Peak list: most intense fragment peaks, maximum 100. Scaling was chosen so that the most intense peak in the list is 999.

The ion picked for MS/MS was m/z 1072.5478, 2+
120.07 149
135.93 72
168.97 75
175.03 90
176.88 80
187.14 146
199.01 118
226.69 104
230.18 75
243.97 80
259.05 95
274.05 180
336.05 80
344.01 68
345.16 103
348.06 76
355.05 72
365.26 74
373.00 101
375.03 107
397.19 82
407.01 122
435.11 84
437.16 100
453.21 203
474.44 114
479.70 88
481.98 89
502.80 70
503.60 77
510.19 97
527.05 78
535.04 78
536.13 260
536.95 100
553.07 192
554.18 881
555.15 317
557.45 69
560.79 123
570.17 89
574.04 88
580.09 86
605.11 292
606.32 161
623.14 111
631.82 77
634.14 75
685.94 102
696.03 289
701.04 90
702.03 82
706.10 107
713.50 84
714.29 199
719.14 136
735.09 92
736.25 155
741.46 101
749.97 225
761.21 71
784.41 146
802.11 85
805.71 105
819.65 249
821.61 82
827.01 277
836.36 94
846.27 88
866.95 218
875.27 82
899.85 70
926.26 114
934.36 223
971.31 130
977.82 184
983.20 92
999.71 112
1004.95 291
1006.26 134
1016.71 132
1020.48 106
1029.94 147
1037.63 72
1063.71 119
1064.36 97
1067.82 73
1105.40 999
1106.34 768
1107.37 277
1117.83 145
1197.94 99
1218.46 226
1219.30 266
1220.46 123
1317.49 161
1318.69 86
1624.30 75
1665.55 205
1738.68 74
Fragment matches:
* 120.07 = immonium F
* 175.03 = y1
* 435.11 = y3 or b4-H2O
* 453.21 = b4
* 536.13 = b5-H2O
* 536.95 = b5-H2O M+1
* 553.07 = y10 2+
* 554.18 = b5
* 555.15 = b5 M+1
* 696.03 = b6-H2O
* 714.29 = b6
* 846.27 = y15 2+
* 926.26 = b8
* 1063.71 = prec-H2O 2+
* 1105.40 = y10
* 1106.34 = y10 M+1
* 1218.46 = y11
* 1317.49 = y12
Peptide: [Gln->pyro-Glu]-QLDLTC[Carbamidomethyl]LVLPAGMEQGFLR (prob. 99%)
Theoretical neutral mass: 2143.0806 Da
Backbone bonds with an ion: 7 of 18
Taxon: Drosophila melanogaster
Observed mass: 2143.081 Da
Residues the ladder does not order: Q1-L4, P10-L18

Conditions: Species in the dataset: Drosophila melanogaster and Homo sapiens. Sample conditions: strain: S2. Digestion of the proteins employed trypsin. Instrument of acquisition: Orbitrap Fusion. The fragment scans are low resolution (about ±0.5 m/z).